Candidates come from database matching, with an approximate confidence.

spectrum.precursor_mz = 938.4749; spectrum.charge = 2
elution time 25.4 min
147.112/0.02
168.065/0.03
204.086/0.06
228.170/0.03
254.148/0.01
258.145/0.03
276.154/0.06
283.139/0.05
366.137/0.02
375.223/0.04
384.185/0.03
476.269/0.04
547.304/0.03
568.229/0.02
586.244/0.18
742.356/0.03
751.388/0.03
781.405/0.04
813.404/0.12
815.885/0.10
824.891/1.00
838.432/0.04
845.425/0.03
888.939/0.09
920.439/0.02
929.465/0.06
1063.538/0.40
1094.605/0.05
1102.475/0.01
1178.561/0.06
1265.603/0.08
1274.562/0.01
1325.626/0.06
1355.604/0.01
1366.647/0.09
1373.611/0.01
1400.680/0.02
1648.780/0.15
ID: VKPGQTSDPQSGFATVEK
Confidence: 0.99
Other possibilities: none in contention
Mods: none
Calculated monoisotopic mass: 1874.9374 Da
Precursor mass error: -1.2 ppm
Explained intensity: 88%
Backbone bonds with an ion: 13 of 17
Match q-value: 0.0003
Observed mass: 1874.935 Da
Termini: one end was not made by the enzyme
Order not shown by the fragments: P3-Q5, P9-Q10, G12-F13
Peak labels:
y1 +K	147.112
y2 +E	276.154
y3 +V	375.223
y4 +T	476.269
y5 +A	547.304
y7 +GF	751.388
y8 +S	838.432
y10 +PQ	1063.538
y11 +D	1178.561
y12 +S	1265.603
y13 +T	1366.647
y16 +PGQ	1648.780
y16²⁺	824.891
y17²⁺ +K	888.939
b2 +VK	228.170
b8	813.404
b14	1400.680
y2-H2O	258.145
y16-H2O²⁺	815.885
b15-H2O²⁺	742.356
precursor-H2O²⁺	929.465
int. PGQ	283.139
int. PGQT	384.185
int. PGQTSD	586.244

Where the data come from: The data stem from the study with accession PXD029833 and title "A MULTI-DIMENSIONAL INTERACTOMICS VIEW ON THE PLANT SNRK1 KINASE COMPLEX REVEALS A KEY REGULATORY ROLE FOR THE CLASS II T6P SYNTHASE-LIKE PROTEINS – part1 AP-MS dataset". The material is from Arabidopsis thaliana. The peptides result from digestion with trypsin.